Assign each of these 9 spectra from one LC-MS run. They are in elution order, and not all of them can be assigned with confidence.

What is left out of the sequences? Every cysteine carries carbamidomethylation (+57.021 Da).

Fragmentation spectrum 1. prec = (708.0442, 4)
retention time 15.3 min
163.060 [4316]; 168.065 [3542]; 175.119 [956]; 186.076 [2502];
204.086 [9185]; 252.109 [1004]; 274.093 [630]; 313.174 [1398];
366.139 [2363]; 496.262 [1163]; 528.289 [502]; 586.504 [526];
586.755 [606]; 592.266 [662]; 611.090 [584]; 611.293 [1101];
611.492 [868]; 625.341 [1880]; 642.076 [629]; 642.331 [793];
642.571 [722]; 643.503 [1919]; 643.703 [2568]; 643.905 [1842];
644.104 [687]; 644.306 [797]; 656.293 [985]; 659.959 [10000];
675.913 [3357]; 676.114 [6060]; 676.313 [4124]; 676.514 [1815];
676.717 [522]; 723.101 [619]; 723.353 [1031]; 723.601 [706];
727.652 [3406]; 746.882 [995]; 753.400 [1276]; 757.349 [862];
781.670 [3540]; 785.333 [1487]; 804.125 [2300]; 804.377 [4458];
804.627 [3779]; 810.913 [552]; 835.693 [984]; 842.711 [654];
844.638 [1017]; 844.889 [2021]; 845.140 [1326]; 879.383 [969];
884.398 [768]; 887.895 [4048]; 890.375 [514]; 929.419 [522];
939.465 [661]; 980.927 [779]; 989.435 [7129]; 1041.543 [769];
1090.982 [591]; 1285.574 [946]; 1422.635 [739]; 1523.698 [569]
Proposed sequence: NHTHGACLVECPSHR, glycosylated (about 1054 Da of glycan, composition uncertain)
Conf.: 90%
Next best: none
Ion assignments: 168.065 -> ox HexNAc-2H2O; 175.119 -> y_1; 186.076 -> ox HexNAc-H2O; 204.086 -> ox HexNAc; 252.109 -> b_2; 366.139 -> ox HexHexNAc; 496.262 -> y_4; 586.504 -> Y3++++; 586.755 -> Y3++++ isotope; 592.266 -> Y0+++; 656.293 -> y_5; 659.959 -> Y1+++; 727.652 -> Y2+++; 781.670 -> Y3+++; 785.333 -> y_6; 835.693 -> Y4+++; 884.398 -> y_7; 887.895 -> Y0++; 989.435 -> Y1++; 1090.982 -> Y2++; 1285.574 -> y_11; 1422.635 -> y_12

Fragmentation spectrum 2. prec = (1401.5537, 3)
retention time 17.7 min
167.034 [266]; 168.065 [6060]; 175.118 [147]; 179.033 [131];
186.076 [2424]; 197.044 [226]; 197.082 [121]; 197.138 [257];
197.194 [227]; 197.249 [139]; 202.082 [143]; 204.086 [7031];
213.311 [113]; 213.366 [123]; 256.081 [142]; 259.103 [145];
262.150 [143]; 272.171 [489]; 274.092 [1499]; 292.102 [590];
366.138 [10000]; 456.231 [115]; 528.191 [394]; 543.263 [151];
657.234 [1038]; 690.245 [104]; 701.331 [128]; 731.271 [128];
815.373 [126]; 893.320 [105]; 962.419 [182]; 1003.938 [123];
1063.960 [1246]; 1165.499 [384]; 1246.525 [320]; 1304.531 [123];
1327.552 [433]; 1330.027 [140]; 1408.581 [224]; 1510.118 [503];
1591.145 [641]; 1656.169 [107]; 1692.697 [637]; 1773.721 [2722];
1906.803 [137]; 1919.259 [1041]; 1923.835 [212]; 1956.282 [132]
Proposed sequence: NSGLYTCQAN(+2278.81)NSASGHSR
Conf.: 90%
Next best: none
Monoisotopic mass: 4201.6382 Da
Residues the ladder does not order: N1-S2, L4-N10, S12-A13, G15-H16
Ion assignments: 168.065 -> ox HexNAc-2H2O; 175.118 -> y_1; 186.076 -> ox HexNAc-H2O; 202.082 -> b_2; 204.086 -> ox HexNAc; 259.103 -> b_3; 262.150 -> y_2; 274.092 -> ox NeuAc-H2O; 292.102 -> ox NeuAc; 366.138 -> ox HexHexNAc; 456.231 -> y_4; 528.191 -> ox Hex2HexNAc; 543.263 -> y_5; 657.234 -> ox HexHexNAcNeuAc; 701.331 -> y_7; 815.373 -> y_8; 962.419 -> Y0++; 1063.960 -> Y1++; 1165.499 -> Y2++; 1246.525 -> Y3++; 1327.552 -> Y4++; 1408.581 -> Y5++; 1923.835 -> Y0

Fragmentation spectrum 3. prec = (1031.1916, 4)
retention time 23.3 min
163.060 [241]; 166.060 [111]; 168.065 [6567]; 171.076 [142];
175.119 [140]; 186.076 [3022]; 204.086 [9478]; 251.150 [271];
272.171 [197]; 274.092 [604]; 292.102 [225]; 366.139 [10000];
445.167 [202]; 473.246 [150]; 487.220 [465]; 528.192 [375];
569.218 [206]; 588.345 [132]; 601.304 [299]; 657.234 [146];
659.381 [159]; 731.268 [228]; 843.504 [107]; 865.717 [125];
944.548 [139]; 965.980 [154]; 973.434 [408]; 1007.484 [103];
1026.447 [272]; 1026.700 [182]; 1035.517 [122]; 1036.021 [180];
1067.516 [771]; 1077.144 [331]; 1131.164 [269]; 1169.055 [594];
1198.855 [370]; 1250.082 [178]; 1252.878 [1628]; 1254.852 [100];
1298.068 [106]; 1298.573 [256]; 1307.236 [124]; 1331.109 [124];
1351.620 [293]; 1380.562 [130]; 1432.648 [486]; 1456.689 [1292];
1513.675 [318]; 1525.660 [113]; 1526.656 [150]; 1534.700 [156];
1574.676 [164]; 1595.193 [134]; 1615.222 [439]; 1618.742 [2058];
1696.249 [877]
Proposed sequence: IHM(+15.99)DCSNLTALATSKPR, glycosylated (about 2191 Da of glycan, composition uncertain)
Conf.: 90%
Next best: none
Ion assignments: 168.065 -> ox HexNAc-2H2O; 175.119 -> y_1; 186.076 -> ox HexNAc-H2O; 204.086 -> ox HexNAc; 251.150 -> b_2; 272.171 -> y_2; 366.139 -> ox HexHexNAc; 528.192 -> ox Hex2HexNAc; 588.345 -> y_5; 659.381 -> y_6; 843.504 -> y_8; 944.548 -> y_9; 965.980 -> Y0++; 1067.516 -> Y1++; 1169.055 -> Y2++; 1250.082 -> Y3++; 1331.109 -> Y4++; 1513.675 -> b_14-H2O

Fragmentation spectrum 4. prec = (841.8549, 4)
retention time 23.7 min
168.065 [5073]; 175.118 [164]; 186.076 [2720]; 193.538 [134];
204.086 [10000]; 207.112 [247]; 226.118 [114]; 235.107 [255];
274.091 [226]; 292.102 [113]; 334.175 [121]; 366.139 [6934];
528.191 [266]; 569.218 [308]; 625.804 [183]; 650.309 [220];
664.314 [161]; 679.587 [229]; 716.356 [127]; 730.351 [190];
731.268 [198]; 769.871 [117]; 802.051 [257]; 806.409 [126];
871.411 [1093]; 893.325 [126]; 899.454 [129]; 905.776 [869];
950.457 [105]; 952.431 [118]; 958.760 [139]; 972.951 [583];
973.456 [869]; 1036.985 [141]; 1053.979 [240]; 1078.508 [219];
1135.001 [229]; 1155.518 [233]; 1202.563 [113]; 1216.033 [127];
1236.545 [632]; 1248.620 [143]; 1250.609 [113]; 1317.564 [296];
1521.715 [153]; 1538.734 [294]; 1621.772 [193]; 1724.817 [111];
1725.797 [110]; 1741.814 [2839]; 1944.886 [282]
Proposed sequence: AYVCGIQNSVSANR, glycosylated (about 1826 Da of glycan, composition uncertain)
Conf.: 90%
Next best: none
Ion assignments: 168.065 -> ox HexNAc-2H2O; 175.118 -> y_1; 186.076 -> ox HexNAc-H2O; 204.086 -> ox HexNAc; 207.112 -> a_2; 235.107 -> b_2; 334.175 -> b_3; 366.139 -> ox HexHexNAc; 528.191 -> ox Hex2HexNAc; 664.314 -> b_6; 730.351 -> y_7-NH3; 769.871 -> Y0++; 871.411 -> Y1++; 972.951 -> Y2++; 973.456 -> Y2++ isotope; 1053.979 -> Y3++; 1135.001 -> Y4++; 1216.033 -> Y5++; 1538.734 -> Y0; 1741.814 -> Y1; 1944.886 -> Y2

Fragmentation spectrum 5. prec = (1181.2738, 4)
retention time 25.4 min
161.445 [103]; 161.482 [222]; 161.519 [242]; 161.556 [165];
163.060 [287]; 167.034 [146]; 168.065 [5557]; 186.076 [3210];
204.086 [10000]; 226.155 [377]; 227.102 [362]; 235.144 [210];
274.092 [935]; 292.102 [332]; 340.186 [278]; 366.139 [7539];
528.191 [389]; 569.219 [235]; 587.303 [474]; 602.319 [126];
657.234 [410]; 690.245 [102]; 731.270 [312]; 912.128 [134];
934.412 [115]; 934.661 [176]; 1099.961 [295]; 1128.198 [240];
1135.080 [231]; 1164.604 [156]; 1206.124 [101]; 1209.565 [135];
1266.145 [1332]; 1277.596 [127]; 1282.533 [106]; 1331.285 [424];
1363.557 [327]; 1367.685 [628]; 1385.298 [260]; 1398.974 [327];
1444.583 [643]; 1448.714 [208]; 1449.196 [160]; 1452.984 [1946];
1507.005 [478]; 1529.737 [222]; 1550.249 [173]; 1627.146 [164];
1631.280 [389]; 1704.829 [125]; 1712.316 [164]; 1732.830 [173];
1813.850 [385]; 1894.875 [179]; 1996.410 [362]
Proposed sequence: unknown

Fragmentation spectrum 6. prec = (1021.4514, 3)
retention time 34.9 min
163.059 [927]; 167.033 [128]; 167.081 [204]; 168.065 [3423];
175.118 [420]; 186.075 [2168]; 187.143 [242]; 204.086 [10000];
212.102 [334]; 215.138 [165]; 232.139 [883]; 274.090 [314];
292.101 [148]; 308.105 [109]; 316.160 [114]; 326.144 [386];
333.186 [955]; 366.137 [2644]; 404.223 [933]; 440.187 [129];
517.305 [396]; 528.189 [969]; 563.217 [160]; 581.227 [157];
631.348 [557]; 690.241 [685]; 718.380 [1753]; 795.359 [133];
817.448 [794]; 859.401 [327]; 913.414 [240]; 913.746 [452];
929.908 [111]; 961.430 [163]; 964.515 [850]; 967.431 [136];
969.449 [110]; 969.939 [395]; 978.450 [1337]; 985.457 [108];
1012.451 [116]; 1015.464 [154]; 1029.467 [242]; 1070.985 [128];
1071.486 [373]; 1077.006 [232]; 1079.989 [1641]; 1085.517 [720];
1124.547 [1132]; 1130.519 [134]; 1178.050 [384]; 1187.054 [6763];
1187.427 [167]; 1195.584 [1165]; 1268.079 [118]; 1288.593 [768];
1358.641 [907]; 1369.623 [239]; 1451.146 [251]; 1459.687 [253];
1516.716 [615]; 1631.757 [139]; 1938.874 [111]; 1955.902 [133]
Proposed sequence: ITPNNNGTYACFVSNLATGR, glycosylated (about 892 Da of glycan, composition uncertain)
Conf.: 90%
Next best: none
Ion assignments: 168.065 -> ox HexNAc-2H2O; 175.118 -> y_1; 186.075 -> ox HexNAc-H2O; 187.143 -> a_2; 204.086 -> ox HexNAc; 212.102 -> internal PN; 215.138 -> b_2; 232.139 -> y_2; 308.105 -> internal CF; 316.160 -> y_3-NH3; 326.144 -> internal PNN; 333.186 -> y_3; 366.137 -> ox HexHexNAc; 404.223 -> y_4; 440.187 -> internal PNNN; 517.305 -> y_5; 528.189 -> ox Hex2HexNAc; 631.348 -> y_6; 718.380 -> y_7; 795.359 -> b_8-NH3; 817.448 -> y_8; 859.401 -> Y2+++; 913.414 -> Y3+++; 913.746 -> Y3+++ isotope; 964.515 -> y_9; 967.431 -> Y4+++; 969.449 -> y_18-H2O++; 969.939 -> y_18-NH3++; 978.450 -> y_18++; 1029.467 -> b_10-NH3; 1085.517 -> Y0++; 1124.547 -> y_10; 1187.054 -> Y1++; 1195.584 -> y_11; 1288.593 -> Y2++; 1358.641 -> y_12; 1369.623 -> Y3++; 1459.687 -> y_13; 1516.716 -> y_14; 1938.874 -> b_18; 1955.902 -> y_18

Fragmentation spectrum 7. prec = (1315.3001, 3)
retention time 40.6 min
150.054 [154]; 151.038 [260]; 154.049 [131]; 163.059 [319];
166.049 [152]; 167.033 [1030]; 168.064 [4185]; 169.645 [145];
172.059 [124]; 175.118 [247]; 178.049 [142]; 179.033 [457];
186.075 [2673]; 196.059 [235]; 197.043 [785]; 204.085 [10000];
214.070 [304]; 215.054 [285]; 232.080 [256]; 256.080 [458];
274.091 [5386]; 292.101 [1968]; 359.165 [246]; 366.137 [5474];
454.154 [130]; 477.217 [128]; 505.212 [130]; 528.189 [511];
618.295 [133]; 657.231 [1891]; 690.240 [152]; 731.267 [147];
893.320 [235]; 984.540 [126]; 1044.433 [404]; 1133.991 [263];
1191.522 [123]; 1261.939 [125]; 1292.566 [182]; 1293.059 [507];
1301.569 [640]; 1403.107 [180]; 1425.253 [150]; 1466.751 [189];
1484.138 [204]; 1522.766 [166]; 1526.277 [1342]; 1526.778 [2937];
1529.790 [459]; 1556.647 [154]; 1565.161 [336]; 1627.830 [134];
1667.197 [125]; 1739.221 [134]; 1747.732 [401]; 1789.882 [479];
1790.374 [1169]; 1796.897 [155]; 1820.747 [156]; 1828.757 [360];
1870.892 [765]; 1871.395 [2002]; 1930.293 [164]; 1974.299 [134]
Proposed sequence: no reliable match

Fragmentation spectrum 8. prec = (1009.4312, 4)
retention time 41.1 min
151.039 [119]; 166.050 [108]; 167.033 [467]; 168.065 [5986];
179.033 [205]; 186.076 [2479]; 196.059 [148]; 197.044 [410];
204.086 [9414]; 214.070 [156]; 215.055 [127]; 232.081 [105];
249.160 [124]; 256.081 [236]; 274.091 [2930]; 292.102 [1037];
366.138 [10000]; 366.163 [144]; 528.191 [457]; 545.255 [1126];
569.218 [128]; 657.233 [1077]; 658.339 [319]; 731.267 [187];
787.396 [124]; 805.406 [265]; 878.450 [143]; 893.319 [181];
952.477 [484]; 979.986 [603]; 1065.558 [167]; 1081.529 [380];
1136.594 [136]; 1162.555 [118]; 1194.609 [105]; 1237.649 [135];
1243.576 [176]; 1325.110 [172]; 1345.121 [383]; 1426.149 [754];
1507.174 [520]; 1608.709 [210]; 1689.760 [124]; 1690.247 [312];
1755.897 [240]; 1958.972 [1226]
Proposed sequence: YLGN(+2278.81)ATAIFFLPDEGK
Conf.: 90%
Next best: none
Monoisotopic mass: 4033.6972 Da
Residues the ladder does not order: Y1-A5, P12-K16
Ion assignments: 168.065 -> ox HexNAc-2H2O; 186.076 -> ox HexNAc-H2O; 204.086 -> ox HexNAc; 249.160 -> a_2; 274.091 -> ox NeuAc-H2O; 292.102 -> ox NeuAc; 366.138 -> ox HexHexNAc; 528.191 -> ox Hex2HexNAc; 545.255 -> y_5; 657.233 -> ox HexHexNAcNeuAc; 658.339 -> y_6; 787.396 -> b_8-NH3; 805.406 -> y_7; 878.450 -> Y0++; 952.477 -> y_8; 979.986 -> Y1++; 1065.558 -> y_9; 1081.529 -> b_10-NH3; 1136.594 -> y_10; 1162.555 -> Y3++; 1194.609 -> b_11-NH3; 1237.649 -> y_11; 1243.576 -> Y4++; 1755.897 -> Y0; 1958.972 -> Y1

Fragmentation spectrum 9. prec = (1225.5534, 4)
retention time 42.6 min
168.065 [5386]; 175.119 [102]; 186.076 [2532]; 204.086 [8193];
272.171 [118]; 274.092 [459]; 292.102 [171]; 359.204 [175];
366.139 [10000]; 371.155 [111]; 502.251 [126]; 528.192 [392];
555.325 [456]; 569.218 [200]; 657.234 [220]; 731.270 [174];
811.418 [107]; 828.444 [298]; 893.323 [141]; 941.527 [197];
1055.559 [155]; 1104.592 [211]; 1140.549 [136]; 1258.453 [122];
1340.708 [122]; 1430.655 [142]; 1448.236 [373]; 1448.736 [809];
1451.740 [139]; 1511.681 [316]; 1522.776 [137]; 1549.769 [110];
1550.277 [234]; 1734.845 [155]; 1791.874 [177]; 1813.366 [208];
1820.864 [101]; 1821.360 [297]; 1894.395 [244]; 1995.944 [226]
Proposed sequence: SDSVILNVLYGPDAPTISPLN(+2204.77)TSYR via the M+2 peak
Conf.: 90%
Next best: none
Monoisotopic mass: 4896.1480 Da
Residues the ladder does not order: S1-I5, L6-V8, G11-Y24
Ion assignments: 168.065 -> ox HexNAc-2H2O; 175.119 -> y_1; 186.076 -> ox HexNAc-H2O; 204.086 -> ox HexNAc; 274.092 -> ox NeuAc-H2O; 292.102 -> ox NeuAc; 366.139 -> ox HexHexNAc; 371.155 -> b_4-H2O; 502.251 -> b_5; 528.192 -> ox Hex2HexNAc; 657.234 -> ox HexHexNAcNeuAc; 811.418 -> b_8-NH3; 828.444 -> b_8; 941.527 -> b_9; 1104.592 -> b_10; 1448.236 -> Y1++; 1448.736 -> Y1++ isotope; 1549.769 -> Y2++; 1550.277 -> Y2++ isotope; 1734.845 -> y_16-NH3

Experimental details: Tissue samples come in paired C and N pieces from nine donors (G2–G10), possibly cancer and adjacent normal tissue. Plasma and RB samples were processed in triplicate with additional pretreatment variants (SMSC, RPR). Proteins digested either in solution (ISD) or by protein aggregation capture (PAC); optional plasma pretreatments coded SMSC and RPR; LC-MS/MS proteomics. Digestion enzyme: trypsin. For these spectra the fragmentation method was HCD.